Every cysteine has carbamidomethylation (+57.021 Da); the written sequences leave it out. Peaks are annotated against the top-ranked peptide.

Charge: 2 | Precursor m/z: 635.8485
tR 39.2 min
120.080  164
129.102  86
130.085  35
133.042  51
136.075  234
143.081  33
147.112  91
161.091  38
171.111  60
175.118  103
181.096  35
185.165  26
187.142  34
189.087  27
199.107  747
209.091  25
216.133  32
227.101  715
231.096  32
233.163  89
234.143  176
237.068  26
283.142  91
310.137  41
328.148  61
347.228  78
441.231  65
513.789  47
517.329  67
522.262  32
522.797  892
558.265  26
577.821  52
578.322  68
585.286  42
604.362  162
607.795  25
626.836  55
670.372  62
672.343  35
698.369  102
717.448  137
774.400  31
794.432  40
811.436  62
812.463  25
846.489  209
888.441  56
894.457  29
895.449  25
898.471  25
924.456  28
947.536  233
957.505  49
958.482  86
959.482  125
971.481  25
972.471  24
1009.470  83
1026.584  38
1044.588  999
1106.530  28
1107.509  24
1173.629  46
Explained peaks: y1 +K (147.11), y2 +S (234.14), y3 +I (347.23), y5 +GI (517.33), y6 +S (604.36), y7 +L (717.45), y8 +E (846.49), y9 +T (947.54), y10 +P (1044.59), y10++ (522.80), y11 +E (1173.63), b2 +PE (227.10), b9 (924.46), y1-H2O (129.10), y1-NH3 (130.09), y2-H2O (216.13), y10-H2O (1026.58), y10-H2O++ (513.79), b2-H2O (209.09), a2 (199.11), prec-H2O++ (626.84), internal GI (171.11), internal TE (231.10), internal EPT-H2O (310.14), internal EPT (328.15), internal PTEL (441.23), internal PTELSG (585.29)
Potential peptides:
  PEPTELSGIISK (secure, 99%)
Formula: C56H95N13O20
Mass error: +0.6 ppm
Cleavages seen: 10 of 11
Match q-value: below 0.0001
Source protein: Piwi domain-containing protein (CELE_Y104H12D.2, Q9N5A2)
Position in protein: 2-13
Organism: Caenorhabditis elegans
Order not shown by the fragments: G8-I9

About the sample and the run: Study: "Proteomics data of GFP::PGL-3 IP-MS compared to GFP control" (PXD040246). Sample species: Caenorhabditis elegans. The peptides result from digestion with trypsin. The fragmentation method was HCD, and the measurements were made on Orbitrap Exploris 480.